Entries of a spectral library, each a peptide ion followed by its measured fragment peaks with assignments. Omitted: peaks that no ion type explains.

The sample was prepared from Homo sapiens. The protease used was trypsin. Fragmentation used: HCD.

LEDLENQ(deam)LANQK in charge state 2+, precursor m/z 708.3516
147.112[70] = y1
201.123[137] = int(DL-28)
215.138[841] = a2
229.117[82] = int(DL)
243.108[58] = int(NQ)
243.133[612] = b2
244.091[76] = int(EN)
245.076[107] = int(ED)
257.160[63] = y2-18
258.143[106] = y2-17
275.170[115] = y2
340.148[79] = b3-18
357.175[84] = int(LEN)
358.159[999] = b3
372.186[119] = y3-17
389.213[449] = y3
443.252[136] = a4
460.249[476] = y4
471.244[66] = b4
487.204[77] = int(EDLE)
573.334[375] = y5
600.287[55] = b5
697.302[53] = b6-17
702.377[163] = y6
714.326[56] = b6
799.396[75] = y7-17
816.417[540] = y7
927.445[109] = y8-18
928.442[118] = y8-17
945.461[545] = y8
1058.540[268] = y9
1156.547[123] = y10-17
1173.572[759] = y10
1285.591[49] = y11-17
1302.619[110] = y11
Estimated confidence: 0.98

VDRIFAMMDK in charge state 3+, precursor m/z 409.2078
120.081[180] = imm(F)
129.103[60] = y1-18
130.087[42] = y1-17
147.113[109] = y1
175.091[20] = int(AM-28)
203.086[20] = int(AM)
262.140[193] = y2
262.615[25] = y4^2
298.133[18] = y5^2
316.182[22] = b5^2
371.207[74] = b3
393.181[255] = y3
456.294[36] = a4
484.291[112] = b4
506.260[138] = y8^2
524.221[280] = y4
532.290[16] = int(DRIF)
563.775[999] = y9^2
595.258[276] = y5
631.357[155] = b5
674.404[44] = a6
702.395[178] = b6
742.332[21] = y6
Estimated confidence: 0.99